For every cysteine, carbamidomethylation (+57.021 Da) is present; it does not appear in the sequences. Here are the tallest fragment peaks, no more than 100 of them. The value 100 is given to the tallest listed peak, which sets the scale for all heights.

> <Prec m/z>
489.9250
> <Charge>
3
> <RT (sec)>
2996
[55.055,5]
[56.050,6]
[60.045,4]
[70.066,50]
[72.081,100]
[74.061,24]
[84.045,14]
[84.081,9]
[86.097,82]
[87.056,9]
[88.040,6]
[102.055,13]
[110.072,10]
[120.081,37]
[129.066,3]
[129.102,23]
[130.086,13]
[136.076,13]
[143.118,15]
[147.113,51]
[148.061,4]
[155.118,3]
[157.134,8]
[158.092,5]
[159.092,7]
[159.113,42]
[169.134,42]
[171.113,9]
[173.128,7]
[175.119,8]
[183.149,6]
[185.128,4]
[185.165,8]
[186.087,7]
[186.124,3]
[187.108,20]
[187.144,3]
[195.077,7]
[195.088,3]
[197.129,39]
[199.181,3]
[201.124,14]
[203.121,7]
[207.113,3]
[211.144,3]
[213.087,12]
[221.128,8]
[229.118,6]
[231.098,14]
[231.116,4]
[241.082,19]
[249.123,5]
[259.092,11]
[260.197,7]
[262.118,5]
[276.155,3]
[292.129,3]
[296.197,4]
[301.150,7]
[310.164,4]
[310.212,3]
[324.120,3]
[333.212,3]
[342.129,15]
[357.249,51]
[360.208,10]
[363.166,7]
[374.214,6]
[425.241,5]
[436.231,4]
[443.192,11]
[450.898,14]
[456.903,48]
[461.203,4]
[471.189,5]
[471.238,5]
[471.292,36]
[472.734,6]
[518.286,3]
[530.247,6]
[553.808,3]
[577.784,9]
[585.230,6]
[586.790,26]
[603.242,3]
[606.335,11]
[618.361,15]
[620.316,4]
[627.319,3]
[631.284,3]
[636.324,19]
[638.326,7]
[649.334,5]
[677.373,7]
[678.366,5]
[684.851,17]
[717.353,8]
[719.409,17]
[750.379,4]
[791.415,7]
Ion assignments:
* 147.113 = y1
* 74.061 = y1²⁺
* 333.212 = y3
* 649.334 = y6
* 750.379 = y7
* 472.734 = y9²⁺
* 530.247 = y10²⁺
* 586.790 = y11²⁺
* 636.324 = y12²⁺
* 684.851 = y13²⁺
* 456.903 = y13³⁺
* 197.129 = b2
* 296.197 = b3
* 129.102 = y1-H2O
* 130.086 = y1-NH3
* 577.784 = y11-H2O²⁺
* 627.319 = y12-H2O²⁺
* 169.134 = a2
* 310.212 = internal PVI
* 425.241 = internal PVID
* 60.045 = imm(S)
* 70.066 = imm(P)
* 72.081 = imm(V)
* 84.081 = imm(K-NH3)
* 86.097 = imm(L/I)
* 88.040 = imm(D)
* 110.072 = imm(H)
Match: VPVIDGHTGCVSVK (confidence 0.99)
Modifications: only the fixed ones; Molecular formula: C63H106N18O20S; Mass error: -1.3 ppm; Intensity explained: 48%; Bond coverage: 9 of 13; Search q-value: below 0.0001; Order not shown by the fragments: G6-H7, G9-V11, S12-V13
Likely co-fragmented peptide: EETFNPIK, charge 2, m/z 489.25; its peaks: b2 259.092, y2 260.197, y3 357.249, y4 471.292, y5 618.361, y6 719.409

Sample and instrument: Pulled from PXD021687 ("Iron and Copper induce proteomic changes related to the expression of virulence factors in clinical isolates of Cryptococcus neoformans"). Sample origin: Cryptococcus neoformans VNI. Sample conditions: strain: clinical isolate 2807 (VNI); material: cytoplasmic protein extract of yeast cells; medium: minimal medium. The protease here was trypsin. For these measurements the instrument was Q Exactive HF.